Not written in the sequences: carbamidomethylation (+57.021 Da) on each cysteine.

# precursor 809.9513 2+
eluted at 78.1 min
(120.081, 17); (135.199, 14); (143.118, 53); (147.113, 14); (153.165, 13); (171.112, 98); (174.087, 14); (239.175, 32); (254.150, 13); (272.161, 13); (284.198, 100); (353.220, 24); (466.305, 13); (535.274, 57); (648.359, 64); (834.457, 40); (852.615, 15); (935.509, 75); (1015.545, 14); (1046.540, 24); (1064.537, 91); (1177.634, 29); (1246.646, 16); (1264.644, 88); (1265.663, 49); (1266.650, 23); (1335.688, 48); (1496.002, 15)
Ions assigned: 147.11 = y1+ +K | 535.27 = y5+ | 648.36 = y6+ +L | 834.46 = y8+ +SV | 935.51 = y9+ +T | 1064.54 = y10+ +E | 1177.63 = y11+ +L | 1264.64 = y12+ +S | 1335.69 = y13+ +A | 171.11 = b2+ +AV | 284.20 = b3+ +L | 1046.54 = y10-H2O+ | 1246.65 = y12-H2O+ | 143.12 = a2+ | 254.15 = internal LAS-H2O | 272.16 = internal LAS
Suggested sequence: AVLASLETSVLSSVDK
P(correct): 0.99
Molecular formula: C70H123N17O26; Calculated monoisotopic mass: 1617.8825 Da; Precursor error: +3.4 ppm; Intensity explained: 77%

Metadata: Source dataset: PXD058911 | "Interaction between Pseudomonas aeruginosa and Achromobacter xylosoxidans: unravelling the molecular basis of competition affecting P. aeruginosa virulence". The study covers Pseudomonas aeruginosa and Achromobacter xylosoxidans. The proteins had been digested by trypsin. Data were collected on Q Exactive HF.